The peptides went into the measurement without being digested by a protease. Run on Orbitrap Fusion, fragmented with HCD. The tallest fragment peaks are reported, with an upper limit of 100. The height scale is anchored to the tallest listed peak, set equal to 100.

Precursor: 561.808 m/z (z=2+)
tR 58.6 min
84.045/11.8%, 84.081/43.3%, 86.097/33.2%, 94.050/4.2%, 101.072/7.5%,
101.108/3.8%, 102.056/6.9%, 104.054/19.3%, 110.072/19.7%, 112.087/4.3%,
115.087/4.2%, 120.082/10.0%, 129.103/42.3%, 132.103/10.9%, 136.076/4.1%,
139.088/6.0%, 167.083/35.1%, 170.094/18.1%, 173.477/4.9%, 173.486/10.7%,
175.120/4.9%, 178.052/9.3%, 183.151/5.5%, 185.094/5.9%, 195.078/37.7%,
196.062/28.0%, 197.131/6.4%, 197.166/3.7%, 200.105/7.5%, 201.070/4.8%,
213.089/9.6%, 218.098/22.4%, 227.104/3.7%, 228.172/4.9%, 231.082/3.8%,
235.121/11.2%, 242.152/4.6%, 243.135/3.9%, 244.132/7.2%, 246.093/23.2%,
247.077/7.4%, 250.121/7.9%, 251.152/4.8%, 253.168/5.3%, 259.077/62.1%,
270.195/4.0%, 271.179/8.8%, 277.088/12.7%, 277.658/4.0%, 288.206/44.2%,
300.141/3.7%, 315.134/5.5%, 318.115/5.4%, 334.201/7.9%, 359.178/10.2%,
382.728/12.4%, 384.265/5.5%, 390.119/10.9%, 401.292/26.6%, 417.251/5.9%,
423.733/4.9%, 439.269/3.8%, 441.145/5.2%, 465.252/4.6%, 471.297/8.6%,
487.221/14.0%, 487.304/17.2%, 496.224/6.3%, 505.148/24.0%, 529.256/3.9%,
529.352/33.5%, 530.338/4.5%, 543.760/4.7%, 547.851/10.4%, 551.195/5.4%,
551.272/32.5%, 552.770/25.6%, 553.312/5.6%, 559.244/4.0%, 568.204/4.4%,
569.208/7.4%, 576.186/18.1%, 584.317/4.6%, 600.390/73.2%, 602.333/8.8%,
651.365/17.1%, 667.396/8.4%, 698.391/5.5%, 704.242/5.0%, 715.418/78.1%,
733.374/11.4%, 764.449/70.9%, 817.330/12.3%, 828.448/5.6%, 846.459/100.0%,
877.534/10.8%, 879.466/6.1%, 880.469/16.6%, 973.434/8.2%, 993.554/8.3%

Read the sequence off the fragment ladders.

Precursor m/z 561.808 at 2+ works out to 1121.601 Da neutral mass.

y-ion ladder, read starting at the C-terminus, from H2O plus a proton (19.018):
y1 132.103: +113.085 = L/I
y2 288.206: +156.103 = R
y3 417.251: +129.045 = E
y4 530.338: +113.087 = L/I
y5 667.396: +137.058 = H
y6 764.449: +97.053 = P
y7 877.534: +113.085 = L/I
From the end of the y ladder to the whole peptide (MH+): 245.07 = maybe M + N; order not shown

b series, N-terminal residue first, counted from a proton (1.007):
b2 246.093: +245.086 = maybe M + N; order not shown
b3 359.178: +113.085 = L/I

So far the sequence reads <gap 245.086>LPHLERL, with masses in place of the unread parts. L is written for L/I.

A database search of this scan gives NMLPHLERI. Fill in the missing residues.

245.086 Da is NM, whose residues add up to 245.083.
Total: 1121.602 Da calculated, 1121.601 Da from the precursor.

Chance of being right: 99%
Marked peaks: 84.045 imm E-18, 86.097 imm L/I, 102.056 imm E, 104.054 imm M, 110.072 imm H, 112.087 imm R-17, 132.103 y1, 218.098 a2, 246.093 b2, 270.195 y2-18, 271.179 y2-17, 288.206 y2, 334.201 y5^2, 359.178 b3, 382.728 y6^2, 417.251 y3, 439.269 y7^2, 530.338 y4, 667.396 y5, 764.449 y6, 877.534 y7
Probably mixed in: EM[Oxidation]MDAQLRL, charge 2, m/z 561.77; its peaks: 277.088 b2, 401.292 y3, 529.352 y4, 600.390 y5, 715.418 y6, 846.459 y7